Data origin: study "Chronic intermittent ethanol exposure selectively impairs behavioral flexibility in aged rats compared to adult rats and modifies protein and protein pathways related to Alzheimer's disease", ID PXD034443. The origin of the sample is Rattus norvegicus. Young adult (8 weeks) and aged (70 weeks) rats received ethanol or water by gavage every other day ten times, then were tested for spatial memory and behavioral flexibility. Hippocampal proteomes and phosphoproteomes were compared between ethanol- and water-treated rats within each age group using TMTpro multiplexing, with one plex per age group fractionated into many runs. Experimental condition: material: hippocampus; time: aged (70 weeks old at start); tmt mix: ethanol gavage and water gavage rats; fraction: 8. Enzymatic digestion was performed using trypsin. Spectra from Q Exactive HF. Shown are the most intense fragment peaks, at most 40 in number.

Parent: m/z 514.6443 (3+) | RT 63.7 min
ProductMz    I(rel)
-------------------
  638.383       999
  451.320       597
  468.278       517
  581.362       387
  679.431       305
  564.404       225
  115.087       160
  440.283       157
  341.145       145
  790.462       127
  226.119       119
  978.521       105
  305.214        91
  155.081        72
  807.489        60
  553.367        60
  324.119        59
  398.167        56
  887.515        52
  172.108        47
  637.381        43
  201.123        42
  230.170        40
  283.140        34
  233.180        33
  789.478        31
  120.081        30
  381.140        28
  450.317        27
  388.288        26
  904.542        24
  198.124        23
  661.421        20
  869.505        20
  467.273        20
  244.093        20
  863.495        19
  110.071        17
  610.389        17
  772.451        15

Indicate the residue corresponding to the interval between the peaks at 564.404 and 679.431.
For a gap of 115.027, the match is aspartate (D), with residue mass 115.027.

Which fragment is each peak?
y1 +K[TMTpro] = 451.320, y2 +L = 564.404, y3 +D = 679.431, y4 +Q = 807.489, y5 +P = 904.542, b1 +[TMTpro]-Y = 468.278, b2 +L = 581.362, b3 +G = 638.383, b5 +PQ = 863.495, b6 +D = 978.521, y3-H2O = 661.421, y4-H2O = 789.478, y4-NH3 = 790.462, y5-NH3 = 887.515, a1 = 440.283, a2 = 553.367, a3 = 610.389, int GP = 155.081, int PQ-CO = 198.124, int PQ = 226.119, int QD = 244.093, int GPQ = 283.140, int PQD = 341.145, int GPQD = 398.167, cleaved tag = 305.214

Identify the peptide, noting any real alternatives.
{"[TMTpro]-YLGPQDLK[TMTpro]": "secure"}